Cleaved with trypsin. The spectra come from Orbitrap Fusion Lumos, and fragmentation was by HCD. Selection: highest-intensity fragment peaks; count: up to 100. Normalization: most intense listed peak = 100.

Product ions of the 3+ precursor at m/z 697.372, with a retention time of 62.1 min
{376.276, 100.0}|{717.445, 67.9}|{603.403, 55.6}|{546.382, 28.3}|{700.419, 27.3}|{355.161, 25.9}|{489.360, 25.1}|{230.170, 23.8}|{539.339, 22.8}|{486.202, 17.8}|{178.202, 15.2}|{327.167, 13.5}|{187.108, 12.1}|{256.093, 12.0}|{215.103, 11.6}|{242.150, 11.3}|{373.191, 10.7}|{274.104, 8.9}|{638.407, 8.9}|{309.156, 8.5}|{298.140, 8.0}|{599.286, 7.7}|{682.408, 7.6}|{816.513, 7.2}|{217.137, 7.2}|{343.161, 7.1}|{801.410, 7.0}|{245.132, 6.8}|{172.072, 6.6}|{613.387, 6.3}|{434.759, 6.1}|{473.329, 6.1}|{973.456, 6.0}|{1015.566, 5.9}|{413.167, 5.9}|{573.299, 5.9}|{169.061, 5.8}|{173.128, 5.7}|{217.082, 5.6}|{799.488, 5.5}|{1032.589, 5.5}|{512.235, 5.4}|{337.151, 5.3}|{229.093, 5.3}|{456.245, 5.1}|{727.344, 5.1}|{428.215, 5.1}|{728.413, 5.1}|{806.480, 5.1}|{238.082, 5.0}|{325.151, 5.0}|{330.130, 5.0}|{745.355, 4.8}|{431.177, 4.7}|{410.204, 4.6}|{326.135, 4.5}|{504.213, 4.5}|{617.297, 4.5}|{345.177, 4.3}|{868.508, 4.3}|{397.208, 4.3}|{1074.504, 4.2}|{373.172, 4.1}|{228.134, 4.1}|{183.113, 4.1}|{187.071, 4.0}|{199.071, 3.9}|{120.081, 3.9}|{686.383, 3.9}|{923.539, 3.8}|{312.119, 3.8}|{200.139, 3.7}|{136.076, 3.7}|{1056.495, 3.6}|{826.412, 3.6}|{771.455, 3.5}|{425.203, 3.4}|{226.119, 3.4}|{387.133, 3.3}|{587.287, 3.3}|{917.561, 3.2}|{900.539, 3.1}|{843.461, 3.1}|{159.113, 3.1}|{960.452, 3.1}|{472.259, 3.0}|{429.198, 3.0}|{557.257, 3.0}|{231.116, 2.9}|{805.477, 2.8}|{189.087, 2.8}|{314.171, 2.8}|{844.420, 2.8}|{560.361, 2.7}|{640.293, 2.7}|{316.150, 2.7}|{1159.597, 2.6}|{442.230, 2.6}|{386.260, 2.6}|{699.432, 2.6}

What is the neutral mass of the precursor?
By the relation M = (m/z − 1.00728) × 3, M is 2089.094 Da.

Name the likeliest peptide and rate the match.
1. EGSVMLQVDVDTVNGGLK(tmt) | high

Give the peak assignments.
159.113 (int SV-CO); 169.061 (b2-H2O); 172.072 (int NG); 187.071 (b2); 187.108 (int SV); 189.087 (int DT-CO); 199.071 (int DT-H2O); 200.139 (int QV-CO); 215.103 (int VD); 217.082 (int DT); 217.137 (int ML-CO); 228.134 (int QV); 229.093 (int NGG); 230.170 (cleaved tag); 231.116 (int VM); 242.150 (int LQ); 245.132 (int ML); 256.093 (b3-H2O); 274.104 (b3); 298.140 (int VDT-H2O); 314.171 (int VDV); 316.150 (int VDT); 330.130 (int DVD); 343.161 (int QVD); 345.177 (a4); 355.161 (b4-H2O); 373.172 (b4); 373.191 (int MLQ); 376.276 (y1); 429.198 (int VDVD); 431.177 (int DVDT); 442.230 (int QVDV); 456.245 (int LQVD); 472.259 (int VMLQ); 486.202 (b5-H2O); 489.360 (y2); 504.213 (b5); 546.382 (y3); 599.286 (b6-H2O); 603.403 (y4); 617.297 (b6); 700.419 (y5-NH3); 717.445 (y5); 727.344 (b7-H2O); 745.355 (b7); 799.488 (y6-NH3); 816.513 (y6); 826.412 (b8-H2O); 844.420 (b8); 900.539 (y7-NH3); 917.561 (y7); 1015.566 (y8-NH3); 1032.589 (y8)